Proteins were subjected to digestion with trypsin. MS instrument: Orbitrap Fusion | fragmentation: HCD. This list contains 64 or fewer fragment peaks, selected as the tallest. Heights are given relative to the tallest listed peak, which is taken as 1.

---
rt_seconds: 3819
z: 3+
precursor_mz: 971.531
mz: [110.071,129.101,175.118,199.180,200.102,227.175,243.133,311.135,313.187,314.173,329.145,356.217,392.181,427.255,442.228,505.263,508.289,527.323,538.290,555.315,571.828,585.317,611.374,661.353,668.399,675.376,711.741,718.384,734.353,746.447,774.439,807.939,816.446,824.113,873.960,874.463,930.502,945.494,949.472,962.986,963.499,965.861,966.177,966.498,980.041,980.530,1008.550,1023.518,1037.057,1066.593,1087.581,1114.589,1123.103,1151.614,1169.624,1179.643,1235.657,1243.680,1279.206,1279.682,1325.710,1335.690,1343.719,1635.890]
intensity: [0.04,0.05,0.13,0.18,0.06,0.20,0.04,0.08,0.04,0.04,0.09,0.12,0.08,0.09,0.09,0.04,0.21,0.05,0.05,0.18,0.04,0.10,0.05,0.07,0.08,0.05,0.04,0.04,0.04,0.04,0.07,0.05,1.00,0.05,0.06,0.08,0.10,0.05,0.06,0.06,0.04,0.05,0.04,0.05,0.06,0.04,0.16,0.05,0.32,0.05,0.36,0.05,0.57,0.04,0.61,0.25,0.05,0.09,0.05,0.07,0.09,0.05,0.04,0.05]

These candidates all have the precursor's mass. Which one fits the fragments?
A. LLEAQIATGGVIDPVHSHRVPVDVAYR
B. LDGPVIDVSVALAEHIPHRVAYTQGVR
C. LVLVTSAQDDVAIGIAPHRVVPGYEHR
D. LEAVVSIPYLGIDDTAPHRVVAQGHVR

A

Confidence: confident, 99%
Fragment ions:
175.118 → y1
508.289 → y4
718.384 → y12++
816.446 → y14++
873.960 → y15++
930.502 → y16++
980.041 → y17++
1008.550 → y18++
1037.057 → y19++
1087.581 → y20++
1123.103 → y21++
1179.643 → y22++
1243.680 → y23++
1279.206 → y24++
1343.719 → y25++
227.175 → b2
356.217 → b3
427.255 → b4
555.315 → b5
668.399 → b6
807.939 → b16++
1114.589 → y21-NH3++
538.290 → b5-NH3
1279.682 → b25-NH3++
199.180 → a2
527.323 → a5
965.861 → p-NH3+++
200.102 → internal AQ
243.133 → internal LE
311.135 → internal EAQ-H2O
313.187 → internal AQI
314.173 → internal LEA
329.145 → internal EAQ
442.228 → internal LEAQ
110.071 → imm. H
874.463 → y15++ isotope